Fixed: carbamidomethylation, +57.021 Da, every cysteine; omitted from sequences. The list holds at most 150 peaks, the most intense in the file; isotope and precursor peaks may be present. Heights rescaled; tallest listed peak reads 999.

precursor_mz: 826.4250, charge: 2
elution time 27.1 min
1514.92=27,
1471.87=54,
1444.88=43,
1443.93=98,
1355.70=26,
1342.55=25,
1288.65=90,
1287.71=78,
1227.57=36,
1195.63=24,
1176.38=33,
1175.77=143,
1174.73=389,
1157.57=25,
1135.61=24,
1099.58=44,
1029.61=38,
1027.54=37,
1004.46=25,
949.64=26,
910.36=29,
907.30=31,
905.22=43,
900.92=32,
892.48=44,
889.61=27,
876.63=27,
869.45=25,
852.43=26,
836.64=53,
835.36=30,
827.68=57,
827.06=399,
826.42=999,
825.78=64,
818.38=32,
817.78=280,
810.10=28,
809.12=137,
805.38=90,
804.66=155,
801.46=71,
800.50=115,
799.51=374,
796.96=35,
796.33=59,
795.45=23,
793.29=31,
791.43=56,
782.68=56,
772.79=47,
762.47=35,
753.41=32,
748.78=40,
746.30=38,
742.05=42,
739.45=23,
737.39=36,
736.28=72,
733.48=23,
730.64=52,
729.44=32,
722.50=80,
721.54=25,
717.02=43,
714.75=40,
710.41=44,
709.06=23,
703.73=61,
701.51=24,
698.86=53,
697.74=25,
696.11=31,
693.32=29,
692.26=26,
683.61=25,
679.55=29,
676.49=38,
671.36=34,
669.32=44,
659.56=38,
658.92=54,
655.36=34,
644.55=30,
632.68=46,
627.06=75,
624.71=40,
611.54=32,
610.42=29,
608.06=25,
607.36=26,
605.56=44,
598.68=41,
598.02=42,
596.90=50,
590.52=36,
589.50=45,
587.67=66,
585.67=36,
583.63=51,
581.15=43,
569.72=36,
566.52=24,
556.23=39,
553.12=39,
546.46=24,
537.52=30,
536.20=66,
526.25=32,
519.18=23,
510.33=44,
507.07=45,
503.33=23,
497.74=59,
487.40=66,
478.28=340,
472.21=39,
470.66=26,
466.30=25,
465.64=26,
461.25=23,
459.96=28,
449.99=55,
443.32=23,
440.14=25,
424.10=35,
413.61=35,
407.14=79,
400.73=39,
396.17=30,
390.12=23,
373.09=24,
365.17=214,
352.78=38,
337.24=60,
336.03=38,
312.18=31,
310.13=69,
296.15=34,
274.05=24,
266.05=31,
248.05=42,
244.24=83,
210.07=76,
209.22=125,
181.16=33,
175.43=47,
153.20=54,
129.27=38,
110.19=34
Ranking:
* HAGVLPESSDGDALKR [99%]
Modifications: none
Theoretical neutral mass: 1650.8325 Da
Error: +1.8 ppm
Matched intensity: 24%
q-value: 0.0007
Protein: Uroporphyrinogen decarboxylase (hemE, A0AAX3WLZ1)
Residues: 228-243
Measured neutral mass: 1650.835 Da
Labelled peaks:
y11	1174.73
b5	478.28
p-H2O^2	817.78
b4	365.17
y11 isotope	1175.77
b2	209.22
y14	1443.93
y14^2	722.50
y12	1287.71
y4	487.40
a4	337.24
b8	791.43
y14 isotope	1444.88
b3-H2O	248.05
y6	659.56
a7	676.49
a2	181.16
b3	266.05
y12^2	644.55
y15	1514.92
y11-NH3	1157.57

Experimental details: The biological material was derived from Methylorubrum extorquens PA1. Recorded for this sample: strain: PA1; material: bacterial cells. The digest was prepared with trypsin. Mass spectrometer: Orbitrap Fusion. Fragmentation method: HCD. Low-resolution MS/MS; allow 0.5 m/z on fragment masses.